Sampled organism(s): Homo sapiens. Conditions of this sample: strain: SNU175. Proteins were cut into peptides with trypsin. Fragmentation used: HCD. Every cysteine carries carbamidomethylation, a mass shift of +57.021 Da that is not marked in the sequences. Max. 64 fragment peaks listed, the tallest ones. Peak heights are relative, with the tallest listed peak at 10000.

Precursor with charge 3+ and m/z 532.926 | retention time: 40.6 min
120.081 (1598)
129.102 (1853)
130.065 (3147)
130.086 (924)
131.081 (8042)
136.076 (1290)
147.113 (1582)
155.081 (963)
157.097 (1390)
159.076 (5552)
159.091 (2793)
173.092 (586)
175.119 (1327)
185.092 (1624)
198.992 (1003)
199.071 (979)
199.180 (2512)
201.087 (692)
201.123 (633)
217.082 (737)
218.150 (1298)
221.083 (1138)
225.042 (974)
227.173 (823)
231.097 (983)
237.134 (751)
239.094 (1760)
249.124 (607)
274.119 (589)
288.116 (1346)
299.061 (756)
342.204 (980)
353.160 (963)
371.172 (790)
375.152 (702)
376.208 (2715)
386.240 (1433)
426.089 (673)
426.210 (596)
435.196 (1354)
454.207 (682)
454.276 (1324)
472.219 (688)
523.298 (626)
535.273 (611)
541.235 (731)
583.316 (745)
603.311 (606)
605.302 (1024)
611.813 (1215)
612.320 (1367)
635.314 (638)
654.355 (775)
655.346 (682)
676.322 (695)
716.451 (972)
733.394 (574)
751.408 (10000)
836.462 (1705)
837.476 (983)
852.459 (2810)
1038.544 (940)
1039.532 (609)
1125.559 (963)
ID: SAESPSWTPAEHVAK
Estimated probability: 99%
Competing matches: none
Bond coverage: 12 of 14
Protein's organism: Homo sapiens
Peaks accounted for: 147.113 y1 | 218.150 y2 | 454.276 y4 | 583.316 y5 | 654.355 y6 | 751.408 y7 | 376.208 y7++ | 852.459 y8 | 1038.544 y9 | 1125.559 y10 | 611.813 y11++ | 159.076 b2 | 288.116 b3 | 375.152 b4 | 129.102 y1-H2O | 130.086 y1-NH3 | 201.123 y2-NH3 | 733.394 y7-H2O | 131.081 a2 | 157.097 int(SP-CO) | 173.092 int(AE-CO) | 185.092 int(SP) | 199.071 int(ES-H2O) | 201.087 int(AE) | 217.082 int(ES) | 237.134 int(HV) | 274.119 int(SW) | 353.160 int(PSW-H2O) | 371.172 int(PSW) | 435.196 int(PAEH) | 472.219 int(PSWT) | 605.302 int(PAEHVA) | 159.091 W immonium | 612.320 y11++ isotope